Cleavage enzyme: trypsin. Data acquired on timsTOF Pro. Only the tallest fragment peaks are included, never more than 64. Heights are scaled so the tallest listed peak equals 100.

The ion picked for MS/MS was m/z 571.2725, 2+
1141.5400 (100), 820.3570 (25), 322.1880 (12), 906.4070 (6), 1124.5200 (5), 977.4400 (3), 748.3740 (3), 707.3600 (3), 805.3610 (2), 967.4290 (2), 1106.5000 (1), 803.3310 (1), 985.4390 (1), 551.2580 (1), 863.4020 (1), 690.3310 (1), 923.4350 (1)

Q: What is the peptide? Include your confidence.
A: FATDRNDFR
Probability: 99%
Competing matches: none found

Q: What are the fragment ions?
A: y2 = 322.1880, y4 = 551.2580, y5-NH3 = 690.3310, y5 = 707.3600, b7-NH3 = 803.3310, y6-NH3 = 805.3610, b7 = 820.3570, y7-NH3 = 906.4070, y7 = 923.4350, b8 = 967.4290, y8-NH3 = 977.4400, parent = 1141.5400